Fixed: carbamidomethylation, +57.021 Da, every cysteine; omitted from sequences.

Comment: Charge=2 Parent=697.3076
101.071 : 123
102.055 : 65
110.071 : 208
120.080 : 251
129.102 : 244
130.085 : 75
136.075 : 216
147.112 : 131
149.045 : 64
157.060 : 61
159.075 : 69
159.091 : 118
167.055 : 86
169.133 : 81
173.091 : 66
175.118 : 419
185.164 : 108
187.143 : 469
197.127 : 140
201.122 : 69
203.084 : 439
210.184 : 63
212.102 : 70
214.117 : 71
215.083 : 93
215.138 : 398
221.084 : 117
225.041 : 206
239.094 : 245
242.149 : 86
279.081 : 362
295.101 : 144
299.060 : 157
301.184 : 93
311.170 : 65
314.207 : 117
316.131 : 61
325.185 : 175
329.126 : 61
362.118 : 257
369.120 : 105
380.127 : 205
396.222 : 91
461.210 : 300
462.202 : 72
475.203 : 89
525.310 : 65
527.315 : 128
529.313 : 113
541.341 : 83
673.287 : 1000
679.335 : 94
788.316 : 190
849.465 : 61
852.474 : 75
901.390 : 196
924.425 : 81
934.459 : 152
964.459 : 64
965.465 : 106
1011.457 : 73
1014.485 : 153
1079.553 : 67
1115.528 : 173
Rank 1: M(ox)MTLLDPDNGDR, weak; else MM(ox)TLLDPDNGDR, weak
Same sequence; the site is what is uncertain.
Labelled peaks (first sequence): 175.118 y1, 461.210 y4, 673.287 y6, 788.316 y7, 901.390 y8, 1014.485 y9, 1115.528 y10, 279.081 b2, 380.127 b3, 215.083 b2-CH4SO, 316.131 b3-CH4SO, 362.118 b3-H2O, 475.203 b4-H2O

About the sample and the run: The protein sample was treated with trypsin for digestion. The mass spectrometer was Q Exactive HF-X.